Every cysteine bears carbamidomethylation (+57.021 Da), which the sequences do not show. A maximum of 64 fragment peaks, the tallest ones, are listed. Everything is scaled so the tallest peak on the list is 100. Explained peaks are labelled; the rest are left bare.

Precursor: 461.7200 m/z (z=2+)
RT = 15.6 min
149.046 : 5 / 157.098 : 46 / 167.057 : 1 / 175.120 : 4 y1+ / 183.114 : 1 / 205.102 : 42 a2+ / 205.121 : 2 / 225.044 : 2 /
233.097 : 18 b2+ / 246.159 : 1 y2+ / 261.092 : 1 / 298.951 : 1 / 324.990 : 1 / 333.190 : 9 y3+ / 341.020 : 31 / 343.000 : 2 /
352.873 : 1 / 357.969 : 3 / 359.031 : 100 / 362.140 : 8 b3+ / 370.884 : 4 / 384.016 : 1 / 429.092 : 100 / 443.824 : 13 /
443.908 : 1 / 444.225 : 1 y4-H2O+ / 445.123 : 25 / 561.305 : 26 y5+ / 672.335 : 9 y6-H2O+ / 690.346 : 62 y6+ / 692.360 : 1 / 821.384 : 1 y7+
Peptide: TMEVESAR
Match probability: 0.99
Chemical formula: C36H63N11O15S | Theoretical neutral mass: 921.4226 Da | Error: +3.1 ppm | Intensity explained: 35% | Backbone bonds with an ion: 6 of 7 | Protein match: Sorting nexin-15 (SNX15, Q9NRS6) | Taxon: Homo sapiens | Observed mass: 921.425 Da | Stretches of unproven order: V4-E5

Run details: The sample comes from Homo sapiens. For these spectra the fragmentation method was HCD.